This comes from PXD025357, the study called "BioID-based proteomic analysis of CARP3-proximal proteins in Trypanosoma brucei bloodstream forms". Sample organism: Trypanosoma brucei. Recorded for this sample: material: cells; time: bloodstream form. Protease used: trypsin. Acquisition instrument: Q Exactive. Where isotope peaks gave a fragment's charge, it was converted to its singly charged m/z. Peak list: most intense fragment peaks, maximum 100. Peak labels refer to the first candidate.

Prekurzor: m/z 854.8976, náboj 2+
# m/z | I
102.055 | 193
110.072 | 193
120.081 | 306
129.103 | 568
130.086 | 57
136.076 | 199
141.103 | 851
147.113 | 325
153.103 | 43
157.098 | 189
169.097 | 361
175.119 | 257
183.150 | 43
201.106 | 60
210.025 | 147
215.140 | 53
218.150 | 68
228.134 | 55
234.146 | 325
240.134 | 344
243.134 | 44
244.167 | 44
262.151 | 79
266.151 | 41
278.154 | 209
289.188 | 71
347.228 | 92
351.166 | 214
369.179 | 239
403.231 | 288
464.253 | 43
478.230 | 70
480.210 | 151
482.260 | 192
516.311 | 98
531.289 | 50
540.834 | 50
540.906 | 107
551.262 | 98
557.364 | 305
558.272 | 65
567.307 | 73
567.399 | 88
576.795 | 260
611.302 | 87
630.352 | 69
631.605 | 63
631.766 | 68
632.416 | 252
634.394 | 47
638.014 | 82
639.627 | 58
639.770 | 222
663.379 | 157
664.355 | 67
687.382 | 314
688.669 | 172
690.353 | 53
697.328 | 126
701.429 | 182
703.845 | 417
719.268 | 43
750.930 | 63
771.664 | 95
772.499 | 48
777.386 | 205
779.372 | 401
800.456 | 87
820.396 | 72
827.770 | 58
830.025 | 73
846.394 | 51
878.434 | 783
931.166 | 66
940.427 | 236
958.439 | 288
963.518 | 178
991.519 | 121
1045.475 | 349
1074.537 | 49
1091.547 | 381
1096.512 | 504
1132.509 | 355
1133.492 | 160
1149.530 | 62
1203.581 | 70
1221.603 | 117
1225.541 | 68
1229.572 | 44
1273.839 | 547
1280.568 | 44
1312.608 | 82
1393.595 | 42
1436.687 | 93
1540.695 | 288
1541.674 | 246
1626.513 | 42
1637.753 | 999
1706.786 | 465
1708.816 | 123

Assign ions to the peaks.
102.055	E immonium
129.103	y1-H2O
130.086	y1-NH3
136.076	Y immonium
141.103	a2
147.113	y1
169.097	b2
266.151	b3
278.154	y2
478.230	y4
719.268	PPMYDD internal
846.394	parent-NH3++
1132.509	y10-NH3
1149.530	y10
1312.608	y11
1540.695	y13
1637.753	y14

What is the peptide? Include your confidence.
1. APPMYDDVQLTAEMK: 85%

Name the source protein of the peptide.
La protein (Tb10.70.5360, Q38C07), residues 163 to 177.

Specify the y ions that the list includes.
y1, y2, y4, y10, y11, y13 and y14.

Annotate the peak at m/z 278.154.
The peak at m/z 278.154 comes from y2, that is, the last 2 residues (MK), charge 1+.

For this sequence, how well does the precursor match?
The m/z calculates to 854.8997, so the error is -2.4 ppm.